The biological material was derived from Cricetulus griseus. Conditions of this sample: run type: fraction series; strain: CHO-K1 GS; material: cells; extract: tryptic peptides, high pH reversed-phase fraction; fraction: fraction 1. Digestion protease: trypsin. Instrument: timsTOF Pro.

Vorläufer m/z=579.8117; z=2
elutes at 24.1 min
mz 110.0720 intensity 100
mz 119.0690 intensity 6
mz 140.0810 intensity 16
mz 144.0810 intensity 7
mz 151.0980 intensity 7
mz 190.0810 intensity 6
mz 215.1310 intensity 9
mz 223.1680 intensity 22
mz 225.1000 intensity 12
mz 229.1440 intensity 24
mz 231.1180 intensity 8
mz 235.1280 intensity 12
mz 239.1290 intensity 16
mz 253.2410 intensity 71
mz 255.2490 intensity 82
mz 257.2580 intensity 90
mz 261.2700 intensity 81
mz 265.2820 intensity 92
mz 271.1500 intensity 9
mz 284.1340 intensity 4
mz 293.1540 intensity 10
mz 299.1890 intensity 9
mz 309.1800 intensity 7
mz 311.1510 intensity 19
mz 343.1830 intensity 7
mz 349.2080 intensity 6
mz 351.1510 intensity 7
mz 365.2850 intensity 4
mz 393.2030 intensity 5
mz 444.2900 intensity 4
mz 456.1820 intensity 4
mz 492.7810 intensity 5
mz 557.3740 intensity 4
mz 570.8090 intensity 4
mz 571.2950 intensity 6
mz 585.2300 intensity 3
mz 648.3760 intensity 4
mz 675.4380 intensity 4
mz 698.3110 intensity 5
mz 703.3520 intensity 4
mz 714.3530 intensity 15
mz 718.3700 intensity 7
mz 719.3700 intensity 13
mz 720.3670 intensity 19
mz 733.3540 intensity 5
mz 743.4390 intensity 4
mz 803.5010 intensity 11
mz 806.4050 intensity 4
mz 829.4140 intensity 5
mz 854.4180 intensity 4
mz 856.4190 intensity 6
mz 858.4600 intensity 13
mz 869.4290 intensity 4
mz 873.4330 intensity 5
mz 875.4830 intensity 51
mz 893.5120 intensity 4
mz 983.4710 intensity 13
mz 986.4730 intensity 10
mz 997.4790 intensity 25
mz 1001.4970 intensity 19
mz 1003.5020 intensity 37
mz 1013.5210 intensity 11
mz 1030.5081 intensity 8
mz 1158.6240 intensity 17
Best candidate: (+304.21)-RLEGDHQ
Posterior probability: 0.60
Other contenders: (+304.21)-RIEGDHQ [0.35]
The I/L forms fit the peaks equally well.
Observed mass: 1157.609 Da
Assigned peaks under the best match:
y2: 284.13
y4: 456.18
y5: 585.23
y6: 698.31
b5: 875.48
b2-NH3: 557.37
b4-NH3: 743.44
b5-NH3: 858.46
a3: 675.44
p-H2O 2+: 570.81
p-NH3 2+: 571.30
H immonium: 110.07